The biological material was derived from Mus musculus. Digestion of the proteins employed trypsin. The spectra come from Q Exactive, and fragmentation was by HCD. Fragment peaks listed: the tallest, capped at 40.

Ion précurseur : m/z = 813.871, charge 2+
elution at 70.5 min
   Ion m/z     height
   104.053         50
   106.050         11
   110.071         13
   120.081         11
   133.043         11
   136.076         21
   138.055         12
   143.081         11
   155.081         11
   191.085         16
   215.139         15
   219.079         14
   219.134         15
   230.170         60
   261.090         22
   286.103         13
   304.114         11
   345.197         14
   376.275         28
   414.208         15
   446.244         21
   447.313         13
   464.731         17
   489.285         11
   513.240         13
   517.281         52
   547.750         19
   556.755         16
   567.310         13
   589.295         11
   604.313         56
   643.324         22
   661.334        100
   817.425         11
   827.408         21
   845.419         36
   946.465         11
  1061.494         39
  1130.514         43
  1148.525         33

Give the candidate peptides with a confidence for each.
[TMT6plex]-DTASGPSTDSMELS (prob. 99%)

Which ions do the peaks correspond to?
y1 = 106.050 | y2 = 219.134 | b1 = 345.197 | b2 = 446.244 | b3 = 517.281 | b4 = 604.313 | b5 = 661.334 | b7 = 845.419 | b8 = 946.465 | b9 = 1061.494 | b10 = 1148.525 | b5-H2O = 643.324 | b7-H2O = 827.408 | b10-H2O = 1130.514 | a3 = 489.285 | a7 = 817.425 | int(GP) = 155.081 | int(SM-CO) = 191.085 | int(SM) = 219.079 | int(ME) = 261.090 | int(STD-H2O) = 286.103 | int(STD) = 304.114 | Imm-M = 104.053 | intact tag = 230.170

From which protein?
Cullin-associated NEDD8-dissociated protein 2 (Cand2, Q6ZQ73), residues 1222 to 1235.

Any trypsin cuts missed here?
Zero missed sites.